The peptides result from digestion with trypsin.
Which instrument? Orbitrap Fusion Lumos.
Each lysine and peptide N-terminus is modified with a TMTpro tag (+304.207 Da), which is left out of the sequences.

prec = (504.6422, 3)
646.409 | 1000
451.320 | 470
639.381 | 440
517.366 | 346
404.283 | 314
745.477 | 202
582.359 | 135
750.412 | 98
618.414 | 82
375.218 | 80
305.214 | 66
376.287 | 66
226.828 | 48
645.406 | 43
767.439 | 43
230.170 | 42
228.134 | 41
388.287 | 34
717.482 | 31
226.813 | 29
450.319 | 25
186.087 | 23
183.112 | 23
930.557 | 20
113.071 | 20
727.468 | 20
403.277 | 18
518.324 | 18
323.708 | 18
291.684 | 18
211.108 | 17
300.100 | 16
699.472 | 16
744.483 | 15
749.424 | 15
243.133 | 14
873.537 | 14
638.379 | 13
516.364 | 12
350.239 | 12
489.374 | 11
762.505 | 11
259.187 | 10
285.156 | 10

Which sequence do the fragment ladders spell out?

Precursor m/z 504.6422 at 3+ works out to 1510.905 Da neutral mass.

Starting from water plus a proton (19.018), the y series reads from the C-terminus:
y1 451.320: +432.302 = K(+304.21)
y2 582.359: +131.039 = M
y3 639.381: +57.022 = G
y4 767.439: +128.058 = Q
MH+ exceeds the last y ion by 744.47, corresponding to an unresolved gap

b ions read from the N-terminal end; the starting point is a proton (1.007):
b1 404.283: +403.276 = V with the terminal +304.21
b2 517.366: +113.083 = L/I
b3 646.409: +129.043 = E
b4 745.477: +99.068 = V
b5 873.537: +128.060 = Q
b6 930.557: +57.020 = G
Going from the last b ion to the whole peptide (MH+ minus water): 563.34 = tentatively K(+304.21) + M, order unknown

The matching peptide is VLEVQGMK; 1510.904 Da is its calculated mass. Note that the steps do not separate L from I.

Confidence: 0.99
Fragment matches:
QG internal 186.09
VQ internal 228.13
LE internal 243.13
VQG internal 285.16
y2++ 291.68
whole tag 305.21
a1+ 376.29
b1+ 404.28
y1+ 451.32
a2+ 489.37
b2+ 517.37
y2+ 582.36
a3+ 618.41
y3+ 639.38
b3+ 646.41
a4+ 717.48
b4-H2O+ 727.47
b4+ 745.48
y4-H2O+ 749.42
y4-NH3+ 750.41
y4+ 767.44
b5+ 873.54
b6+ 930.56